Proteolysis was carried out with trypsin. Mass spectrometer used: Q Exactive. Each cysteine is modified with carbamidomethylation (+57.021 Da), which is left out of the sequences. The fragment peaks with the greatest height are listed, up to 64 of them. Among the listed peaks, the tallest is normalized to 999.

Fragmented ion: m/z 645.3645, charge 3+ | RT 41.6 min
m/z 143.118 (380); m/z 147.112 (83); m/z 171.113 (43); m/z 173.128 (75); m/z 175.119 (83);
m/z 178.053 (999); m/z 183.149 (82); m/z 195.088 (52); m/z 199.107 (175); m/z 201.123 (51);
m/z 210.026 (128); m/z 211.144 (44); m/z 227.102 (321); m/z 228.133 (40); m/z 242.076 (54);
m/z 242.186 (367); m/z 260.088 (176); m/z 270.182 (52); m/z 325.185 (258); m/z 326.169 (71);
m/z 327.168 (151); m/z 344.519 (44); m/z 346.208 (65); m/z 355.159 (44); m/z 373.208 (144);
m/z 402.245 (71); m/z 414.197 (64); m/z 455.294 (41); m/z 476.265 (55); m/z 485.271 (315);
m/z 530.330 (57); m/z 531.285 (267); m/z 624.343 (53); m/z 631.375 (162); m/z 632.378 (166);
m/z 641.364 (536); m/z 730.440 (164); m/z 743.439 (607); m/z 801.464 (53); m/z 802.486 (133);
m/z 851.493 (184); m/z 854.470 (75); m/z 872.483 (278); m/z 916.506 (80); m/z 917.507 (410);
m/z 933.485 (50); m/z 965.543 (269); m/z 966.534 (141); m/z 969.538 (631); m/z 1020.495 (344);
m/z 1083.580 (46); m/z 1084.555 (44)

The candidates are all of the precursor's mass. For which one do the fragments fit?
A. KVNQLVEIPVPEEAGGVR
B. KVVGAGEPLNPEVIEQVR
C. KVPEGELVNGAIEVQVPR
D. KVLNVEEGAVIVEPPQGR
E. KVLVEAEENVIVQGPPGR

Selected: B, KVVGAGEPLNPEVIEQVR.

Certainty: high, 99%
Matched peaks: 969.538 -> y8 | 743.439 -> y6 | 641.364 -> b7 | 485.271 -> y8²⁺ | 872.483 -> y7 | 965.543 -> b10 | 531.285 -> y4 | 325.185 -> PLN internal | 851.493 -> b9 | 175.119 -> y1 | 854.470 -> y7-H2O | 402.245 -> y3 | 326.169 -> PEV internal | 476.265 -> y8-H2O²⁺ | 624.343 -> b7-NH3 | 1083.580 -> y9 | 355.159 -> AGEP internal | 211.144 -> b2-NH3 | 455.294 -> b5 | 228.133 -> VGA internal
Another precursor seems to contribute: GDSLDAVTALAQK, charge 2, m/z 644.84; its peaks: 147.112 -> y1 | 260.088 -> b3 | 346.208 -> y3 | 530.330 -> y5 | 631.375 -> y6 | 730.440 -> y7 | 916.506 -> y9